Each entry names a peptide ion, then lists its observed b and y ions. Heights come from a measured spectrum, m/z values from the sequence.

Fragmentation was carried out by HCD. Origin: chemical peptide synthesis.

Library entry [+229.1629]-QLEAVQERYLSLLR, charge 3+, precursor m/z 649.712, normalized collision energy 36
peak_mz=175.119; height=1000; ann=y1,
peak_mz=288.203; height=50; ann=y2,
peak_mz=358.229; height=300; ann=b1,
peak_mz=401.287; height=50; ann=y3,
peak_mz=460.787; height=250; ann=y7^2,
peak_mz=471.313; height=150; ann=b2,
peak_mz=488.319; height=200; ann=y4,
peak_mz=592.335; height=200; ann=b8^2,
peak_mz=600.355; height=450; ann=b3,
peak_mz=601.403; height=150; ann=y5,
peak_mz=671.393; height=650; ann=b4,
peak_mz=673.867; height=100; ann=b9^2,
peak_mz=674.391; height=400; ann=y11^2,
peak_mz=730.409; height=150; ann=b10^2,
peak_mz=738.912; height=100; ann=y12^2,
peak_mz=764.466; height=300; ann=y6,
peak_mz=770.461; height=350; ann=b5,
peak_mz=773.925; height=700; ann=b11^2,
peak_mz=795.454; height=350; ann=y13^2,
peak_mz=830.467; height=750; ann=b12^2,
peak_mz=887.009; height=600; ann=b13^2,
peak_mz=898.520; height=150; ann=b6,
peak_mz=1027.562; height=100; ann=b7

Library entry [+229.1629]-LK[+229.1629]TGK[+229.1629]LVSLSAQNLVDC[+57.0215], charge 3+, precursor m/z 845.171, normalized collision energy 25
peak_mz=179.048; height=441; ann=y1,
peak_mz=294.075; height=1000; ann=y2,
peak_mz=393.144; height=294; ann=y3,
peak_mz=506.228; height=59; ann=y4,
peak_mz=620.271; height=59; ann=y5,
peak_mz=664.965; height=29; ann=b6^2,
peak_mz=748.329; height=29; ann=y6,
peak_mz=758.016; height=59; ann=b8^2,
peak_mz=814.558; height=176; ann=b9^2,
peak_mz=858.074; height=118; ann=b10^2,
peak_mz=858.581; height=88; ann=b4,
peak_mz=893.592; height=147; ann=b11^2,
peak_mz=957.621; height=235; ann=b12^2,
peak_mz=1014.643; height=294; ann=b13^2,
peak_mz=1071.185; height=500; ann=b14^2,
peak_mz=1120.719; height=588; ann=b15^2,
peak_mz=1178.233; height=206; ann=b16^2

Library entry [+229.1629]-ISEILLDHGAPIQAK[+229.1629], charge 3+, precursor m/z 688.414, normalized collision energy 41
peak_mz=343.254; height=280; ann=b1,
peak_mz=376.276; height=310; ann=y1,
peak_mz=393.258; height=30; ann=y5^2,
peak_mz=430.286; height=60; ann=b2,
peak_mz=447.313; height=300; ann=y2,
peak_mz=525.817; height=20; ann=y8^2,
peak_mz=559.329; height=440; ann=b3,
peak_mz=575.371; height=340; ann=y3,
peak_mz=575.837; height=190; ann=b8^2,
peak_mz=604.348; height=280; ann=b9^2,
peak_mz=639.872; height=60; ann=y10^2,
peak_mz=672.413; height=560; ann=b4,
peak_mz=688.456; height=860; ann=y4,
peak_mz=785.508; height=1000; ann=y5,
peak_mz=856.545; height=60; ann=y6,
peak_mz=898.581; height=160; ann=b6,
peak_mz=913.567; height=120; ann=y7,
peak_mz=1013.608; height=630; ann=b7,
peak_mz=1050.626; height=20; ann=y8,
peak_mz=1150.667; height=10; ann=b8,
peak_mz=1165.653; height=10; ann=y9,
peak_mz=1207.688; height=20; ann=b9,
peak_mz=1278.737; height=10; ann=y10

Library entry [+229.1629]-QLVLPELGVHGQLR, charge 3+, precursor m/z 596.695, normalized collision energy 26
peak_mz=175.119; height=60; ann=y1,
peak_mz=288.203; height=20; ann=y2,
peak_mz=305.675; height=460; ann=y5^2,
peak_mz=355.209; height=110; ann=y6^2,
peak_mz=358.229; height=50; ann=b1,
peak_mz=383.720; height=230; ann=y7^2,
peak_mz=416.262; height=20; ann=y3,
peak_mz=440.262; height=560; ann=y8^2,
peak_mz=471.313; height=110; ann=b2,
peak_mz=473.283; height=400; ann=y4,
peak_mz=553.309; height=780; ann=y10^2,
peak_mz=570.381; height=480; ann=b3,
peak_mz=609.851; height=110; ann=y11^2,
peak_mz=610.342; height=700; ann=y5,
peak_mz=658.400; height=260; ann=b10^2,
peak_mz=659.385; height=50; ann=y12^2,
peak_mz=683.465; height=1000; ann=b4,
peak_mz=686.911; height=40; ann=b11^2,
peak_mz=709.410; height=110; ann=y6,
peak_mz=715.928; height=20; ann=y13^2,
peak_mz=750.940; height=50; ann=b12^2,
peak_mz=766.432; height=540; ann=y7,
peak_mz=807.482; height=70; ann=b13^2,
peak_mz=879.516; height=130; ann=y8,
peak_mz=909.561; height=490; ann=b6,
peak_mz=1008.559; height=70; ann=y9,
peak_mz=1022.645; height=70; ann=b7,
peak_mz=1079.666; height=170; ann=b8,
peak_mz=1105.611; height=240; ann=y10,
peak_mz=1178.735; height=150; ann=b9,
peak_mz=1218.695; height=20; ann=y11

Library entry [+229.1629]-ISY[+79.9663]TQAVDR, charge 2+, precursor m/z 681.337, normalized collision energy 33
peak_mz=175.119; height=1000; ann=y1,
peak_mz=290.146; height=200; ann=y2,
peak_mz=343.254; height=380; ann=b1,
peak_mz=389.214; height=120; ann=y3,
peak_mz=430.286; height=90; ann=b2,
peak_mz=460.251; height=100; ann=y4,
peak_mz=588.310; height=30; ann=y5,
peak_mz=689.358; height=50; ann=y6,
peak_mz=774.364; height=70; ann=b4,
peak_mz=902.422; height=160; ann=b5,
peak_mz=932.387; height=30; ann=y7,
peak_mz=973.459; height=220; ann=b6,
peak_mz=1019.419; height=270; ann=y8,
peak_mz=1072.528; height=140; ann=b7,
peak_mz=1187.555; height=320; ann=b8

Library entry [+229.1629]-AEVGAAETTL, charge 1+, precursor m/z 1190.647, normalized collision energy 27
peak_mz=301.207; height=140; ann=b1,
peak_mz=430.250; height=410; ann=b2,
peak_mz=529.318; height=670; ann=b3,
peak_mz=586.340; height=270; ann=b4,
peak_mz=657.377; height=640; ann=b5,
peak_mz=728.414; height=660; ann=b6,
peak_mz=761.404; height=30; ann=y8,
peak_mz=857.457; height=1000; ann=b7,
peak_mz=890.447; height=50; ann=y9,
peak_mz=958.504; height=650; ann=b8,
peak_mz=1059.552; height=450; ann=b9

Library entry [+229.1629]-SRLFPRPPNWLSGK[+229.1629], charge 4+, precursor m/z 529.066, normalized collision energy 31
peak_mz=237.155; height=130; ann=b2^2,
peak_mz=260.668; height=60; ann=y3^2,
peak_mz=293.697; height=30; ann=b3^2,
peak_mz=317.210; height=20; ann=y4^2,
peak_mz=367.232; height=50; ann=b4^2,
peak_mz=376.276; height=170; ann=y1,
peak_mz=432.258; height=90; ann=b9^3,
peak_mz=433.297; height=260; ann=y2,
peak_mz=493.809; height=40; ann=b6^2,
peak_mz=494.284; height=210; ann=b10^3,
peak_mz=520.329; height=1000; ann=y3,
peak_mz=531.979; height=420; ann=b11^3,
peak_mz=560.989; height=140; ann=b12^3,
peak_mz=564.324; height=40; ann=y8^2,
peak_mz=579.997; height=20; ann=b13^3,
peak_mz=633.413; height=140; ann=y4,
peak_mz=642.375; height=20; ann=y9^2,
peak_mz=647.883; height=80; ann=b9^2,
peak_mz=690.901; height=120; ann=y10^2,
peak_mz=740.922; height=140; ann=b10^2,
peak_mz=764.435; height=60; ann=y11^2,
peak_mz=797.464; height=80; ann=b11^2,
peak_mz=819.493; height=60; ann=y5,
peak_mz=820.977; height=100; ann=y12^2,
peak_mz=869.491; height=20; ann=b13^2,
peak_mz=1127.641; height=10; ann=y8

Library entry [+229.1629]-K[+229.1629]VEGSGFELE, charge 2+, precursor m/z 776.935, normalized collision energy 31
peak_mz=148.060; height=60; ann=y1,
peak_mz=261.145; height=90; ann=y2,
peak_mz=480.300; height=40; ann=b5^2,
peak_mz=508.811; height=90; ann=b6^2,
peak_mz=582.345; height=210; ann=b7^2,
peak_mz=587.428; height=40; ann=b1,
peak_mz=646.866; height=1000; ann=b8^2,
peak_mz=686.497; height=20; ann=b2,
peak_mz=703.408; height=410; ann=b9^2,
peak_mz=815.539; height=30; ann=b3,
peak_mz=872.561; height=10; ann=b4,
peak_mz=959.593; height=20; ann=b5,
peak_mz=1016.614; height=20; ann=b6,
peak_mz=1163.682; height=20; ann=b7,
peak_mz=1292.725; height=30; ann=b8

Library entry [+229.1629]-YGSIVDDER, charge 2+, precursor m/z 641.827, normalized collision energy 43
peak_mz=175.119; height=740; ann=y1,
peak_mz=304.162; height=1000; ann=y2,
peak_mz=393.234; height=140; ann=b1,
peak_mz=419.188; height=330; ann=y3,
peak_mz=450.255; height=110; ann=b2,
peak_mz=534.215; height=40; ann=y4,
peak_mz=537.287; height=420; ann=b3,
peak_mz=633.284; height=20; ann=y5,
peak_mz=650.371; height=210; ann=b4,
peak_mz=746.368; height=20; ann=y6,
peak_mz=749.440; height=50; ann=b5,
peak_mz=833.400; height=20; ann=y7,
peak_mz=864.466; height=70; ann=b6,
peak_mz=890.421; height=60; ann=y8,
peak_mz=979.493; height=70; ann=b7

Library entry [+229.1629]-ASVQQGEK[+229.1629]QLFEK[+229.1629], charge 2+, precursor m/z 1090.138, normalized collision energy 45
peak_mz=301.207; height=530; ann=b1,
peak_mz=376.276; height=380; ann=y1,
peak_mz=388.239; height=1000; ann=b2,
peak_mz=487.308; height=480; ann=b3,
peak_mz=505.318; height=160; ann=y2,
peak_mz=615.366; height=460; ann=b4,
peak_mz=652.387; height=190; ann=y3,
peak_mz=707.906; height=40; ann=b9^2,
peak_mz=743.425; height=140; ann=b5,
peak_mz=765.471; height=130; ann=y4,
peak_mz=800.446; height=260; ann=b6,
peak_mz=893.529; height=80; ann=y5,
peak_mz=929.489; height=180; ann=b7,
peak_mz=1250.787; height=40; ann=y6,
peak_mz=1286.747; height=100; ann=b8,
peak_mz=1414.805; height=70; ann=b9

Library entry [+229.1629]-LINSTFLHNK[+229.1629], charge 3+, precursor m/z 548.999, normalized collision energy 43
peak_mz=314.192; height=320; ann=y3^2,
peak_mz=343.254; height=430; ann=b1,
peak_mz=370.734; height=30; ann=y4^2,
peak_mz=376.276; height=440; ann=y1,
peak_mz=444.269; height=20; ann=y5^2,
peak_mz=456.338; height=390; ann=b2,
peak_mz=490.319; height=1000; ann=y2,
peak_mz=570.381; height=360; ann=b3,
peak_mz=627.378; height=470; ann=y3,
peak_mz=657.413; height=330; ann=b4,
peak_mz=740.462; height=400; ann=y4,
peak_mz=758.461; height=480; ann=b5,
peak_mz=887.530; height=120; ann=y5,
peak_mz=905.529; height=240; ann=b6,
peak_mz=1018.613; height=70; ann=b7

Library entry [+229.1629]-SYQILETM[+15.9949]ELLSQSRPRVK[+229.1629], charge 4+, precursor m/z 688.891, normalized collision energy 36
peak_mz=295.538; height=20; ann=y5^3,
peak_mz=317.202; height=70; ann=b1,
peak_mz=364.753; height=90; ann=y4^2,
peak_mz=367.235; height=30; ann=y7^3,
peak_mz=376.276; height=200; ann=y1,
peak_mz=396.245; height=30; ann=y8^3,
peak_mz=433.940; height=20; ann=y9^3,
peak_mz=442.803; height=10; ann=y5^2,
peak_mz=471.635; height=150; ann=y10^3,
peak_mz=475.344; height=50; ann=y2,
peak_mz=480.266; height=160; ann=b2,
peak_mz=486.319; height=40; ann=y6^2,
peak_mz=514.649; height=90; ann=y11^3,
peak_mz=550.349; height=60; ann=y7^2,
peak_mz=563.661; height=30; ann=y12^3,
peak_mz=593.865; height=280; ann=y8^2,
peak_mz=597.343; height=90; ann=y13^3,
peak_mz=608.324; height=900; ann=b3,
peak_mz=640.358; height=40; ann=y14^3,
peak_mz=650.407; height=380; ann=y9^2,
peak_mz=706.949; height=290; ann=y10^2,
peak_mz=721.408; height=1000; ann=b4,
peak_mz=728.498; height=50; ann=y4,
peak_mz=758.433; height=20; ann=y17^3,
peak_mz=771.470; height=340; ann=y11^2,
peak_mz=834.492; height=380; ann=b5,
peak_mz=844.988; height=50; ann=y12^2,
peak_mz=895.511; height=80; ann=y13^2,
peak_mz=960.033; height=80; ann=y14^2,
peak_mz=963.535; height=330; ann=b6,
peak_mz=1016.575; height=60; ann=y15^2,
peak_mz=1064.583; height=90; ann=b7,
peak_mz=1189.141; height=20; ann=b18^2,
peak_mz=1218.678; height=20; ann=y18^2,
peak_mz=1340.661; height=20; ann=b9

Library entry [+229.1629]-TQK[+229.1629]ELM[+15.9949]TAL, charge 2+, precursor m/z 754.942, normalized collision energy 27
peak_mz=203.139; height=20; ann=y2,
peak_mz=304.187; height=20; ann=y3,
peak_mz=331.218; height=80; ann=b1,
peak_mz=451.222; height=20; ann=y4,
peak_mz=459.276; height=50; ann=b2,
peak_mz=473.292; height=180; ann=b4^2,
peak_mz=529.834; height=160; ann=b5^2,
peak_mz=603.352; height=390; ann=b6^2,
peak_mz=653.876; height=450; ann=b7^2,
peak_mz=689.394; height=1000; ann=b8^2,
peak_mz=816.534; height=20; ann=b3,
peak_mz=945.577; height=30; ann=b4,
peak_mz=1050.607; height=20; ann=y7,
peak_mz=1058.661; height=40; ann=b5,
peak_mz=1178.665; height=20; ann=y8,
peak_mz=1205.696; height=10; ann=b6